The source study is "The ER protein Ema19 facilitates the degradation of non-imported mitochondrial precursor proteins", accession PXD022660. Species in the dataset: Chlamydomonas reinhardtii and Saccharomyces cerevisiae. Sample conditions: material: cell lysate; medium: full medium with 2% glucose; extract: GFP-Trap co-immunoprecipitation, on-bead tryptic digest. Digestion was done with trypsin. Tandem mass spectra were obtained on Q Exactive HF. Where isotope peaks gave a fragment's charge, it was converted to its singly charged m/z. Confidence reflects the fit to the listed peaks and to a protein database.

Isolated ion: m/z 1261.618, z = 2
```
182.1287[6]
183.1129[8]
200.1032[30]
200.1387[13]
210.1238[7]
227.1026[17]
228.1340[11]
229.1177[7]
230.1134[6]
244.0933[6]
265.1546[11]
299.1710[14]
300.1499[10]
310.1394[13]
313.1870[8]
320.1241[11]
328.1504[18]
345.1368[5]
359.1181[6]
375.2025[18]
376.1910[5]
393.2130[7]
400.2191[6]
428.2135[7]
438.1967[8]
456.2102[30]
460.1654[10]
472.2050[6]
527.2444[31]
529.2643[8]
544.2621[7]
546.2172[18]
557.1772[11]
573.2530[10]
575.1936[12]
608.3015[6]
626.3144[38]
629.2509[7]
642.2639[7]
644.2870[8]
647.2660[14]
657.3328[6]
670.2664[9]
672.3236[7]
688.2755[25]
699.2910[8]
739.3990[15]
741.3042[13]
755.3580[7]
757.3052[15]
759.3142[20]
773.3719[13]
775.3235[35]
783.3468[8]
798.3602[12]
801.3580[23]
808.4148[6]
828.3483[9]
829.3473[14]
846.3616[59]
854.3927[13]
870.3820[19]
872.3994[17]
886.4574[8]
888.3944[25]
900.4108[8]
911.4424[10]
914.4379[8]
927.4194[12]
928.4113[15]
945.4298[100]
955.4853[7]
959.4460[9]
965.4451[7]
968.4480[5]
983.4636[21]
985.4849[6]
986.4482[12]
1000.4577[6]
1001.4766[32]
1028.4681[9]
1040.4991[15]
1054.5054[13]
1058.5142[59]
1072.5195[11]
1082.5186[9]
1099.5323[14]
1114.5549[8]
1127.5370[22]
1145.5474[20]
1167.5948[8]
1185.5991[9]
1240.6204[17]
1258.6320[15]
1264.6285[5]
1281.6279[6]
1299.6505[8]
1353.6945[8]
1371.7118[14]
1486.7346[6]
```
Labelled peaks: [(265.15, "y2"), (393.21, "y3"), (320.12, "b3"), (546.22, "b5"), (647.27, "b6"), (775.32, "b7"), (846.36, "b8"), (945.43, "b9"), (1058.51, "b10"), (1145.55, "b11"), (1258.63, "b12"), (1371.71, "b13"), (1486.73, "b14"), (375.20, "y3-H2O"), (629.25, "b6-H2O"), (828.35, "b8-H2O"), (927.42, "b9-H2O"), (928.41, "b9-NH3"), (1040.50, "b10-H2O"), (1127.54, "b11-H2O"), (1240.62, "b12-H2O"), (1353.69, "b13-H2O"), (299.17, "int(QAV)"), (310.14, "int(PET-H2O)"), (313.19, "int(LAQ)"), (328.15, "int(PET)"), (359.12, "int(DDQ)"), (400.22, "int(TQAV)"), (428.21, "int(DLAQ)"), (456.21, "int(PETQ)"), (460.17, "int(DDQT)"), (472.21, "int(LDDQ)"), (527.24, "int(PETQA)"), (626.31, "int(PETQAV)")]
Candidate: FGDPETQAVLSLLDDQTDLAQVF (near certain)
Mods: none
Cleavages seen: 13 of 22
Protein: Bifunctional purine biosynthetic protein ADE5,7 (ADE57, P07244)
Taxon: Saccharomyces cerevisiae
Cleavage: one end was not made by the enzyme
Order taken from the database: F1-D3, P4-E5, D15-A20, V22-F23